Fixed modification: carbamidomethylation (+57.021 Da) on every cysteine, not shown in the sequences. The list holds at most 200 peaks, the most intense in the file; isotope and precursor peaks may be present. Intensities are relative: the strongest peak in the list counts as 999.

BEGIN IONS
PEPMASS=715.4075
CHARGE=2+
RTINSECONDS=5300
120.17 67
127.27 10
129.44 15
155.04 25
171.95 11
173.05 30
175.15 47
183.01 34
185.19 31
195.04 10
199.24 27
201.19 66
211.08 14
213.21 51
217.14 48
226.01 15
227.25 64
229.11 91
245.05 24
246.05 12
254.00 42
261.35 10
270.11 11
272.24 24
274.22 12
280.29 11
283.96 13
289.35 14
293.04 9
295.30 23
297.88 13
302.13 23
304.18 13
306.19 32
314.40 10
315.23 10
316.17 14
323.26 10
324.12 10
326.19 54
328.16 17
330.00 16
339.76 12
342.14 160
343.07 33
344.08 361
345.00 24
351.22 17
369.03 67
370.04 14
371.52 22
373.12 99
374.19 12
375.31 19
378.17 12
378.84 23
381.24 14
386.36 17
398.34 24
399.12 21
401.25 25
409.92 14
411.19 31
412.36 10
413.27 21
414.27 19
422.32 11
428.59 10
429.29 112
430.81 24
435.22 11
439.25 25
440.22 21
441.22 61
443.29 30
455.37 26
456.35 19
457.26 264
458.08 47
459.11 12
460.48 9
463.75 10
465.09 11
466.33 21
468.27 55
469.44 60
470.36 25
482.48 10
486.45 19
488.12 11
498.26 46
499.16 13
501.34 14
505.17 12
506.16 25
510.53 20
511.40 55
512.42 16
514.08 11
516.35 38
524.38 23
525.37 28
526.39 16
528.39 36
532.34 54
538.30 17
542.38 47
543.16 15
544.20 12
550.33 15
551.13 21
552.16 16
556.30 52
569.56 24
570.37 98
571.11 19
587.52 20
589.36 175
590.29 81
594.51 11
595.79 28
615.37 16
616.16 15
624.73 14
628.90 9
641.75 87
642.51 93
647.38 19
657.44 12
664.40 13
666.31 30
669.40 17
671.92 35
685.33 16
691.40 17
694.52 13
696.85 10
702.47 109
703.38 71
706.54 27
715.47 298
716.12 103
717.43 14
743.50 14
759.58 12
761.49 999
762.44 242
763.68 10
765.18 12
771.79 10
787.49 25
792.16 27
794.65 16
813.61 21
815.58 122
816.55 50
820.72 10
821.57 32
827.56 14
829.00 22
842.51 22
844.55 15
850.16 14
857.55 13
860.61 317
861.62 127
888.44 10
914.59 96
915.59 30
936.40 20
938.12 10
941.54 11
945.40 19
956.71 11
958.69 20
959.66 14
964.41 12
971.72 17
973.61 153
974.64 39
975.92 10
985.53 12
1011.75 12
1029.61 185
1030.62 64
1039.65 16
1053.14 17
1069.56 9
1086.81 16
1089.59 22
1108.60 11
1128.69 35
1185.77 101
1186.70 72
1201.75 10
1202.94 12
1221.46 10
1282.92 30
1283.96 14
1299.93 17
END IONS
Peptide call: LDDLLVPAFATVR (very strong)
Modifications: none; Intensity explained: 38%; Backbone bonds with an ion: 6 of 12; Order not fixed by the main ion series: L1-D2, P7-V12
Interpreted peaks: 761.49 y7 | 344.08 b3 | 860.61 y8 | 457.26 b4 | 762.44 y7+i | 973.61 y9 | 861.62 y8+i | 429.29 a4 or y4-NH3 | 570.37 b5 | 229.11 b2 | 120.17 Imm-F | 201.19 a2 | 326.19 b3-H2O | 458.08 b4+i | 542.38 a5 | 175.15 y1 | 974.64 y9+i | 1128.69 a11 | 439.25 b4-H2O | 430.81 y8²⁺ | 842.51 y8-H2O

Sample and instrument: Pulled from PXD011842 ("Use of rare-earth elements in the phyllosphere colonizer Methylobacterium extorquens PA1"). The biological source of the sample is Methylorubrum extorquens PA1. Conditions of this sample: strain: PA1; material: bacterial cells. The enzyme used for digestion was trypsin. Instrument: Orbitrap Fusion, HCD. Fragment masses are of low resolution, good to about 0.5 m/z.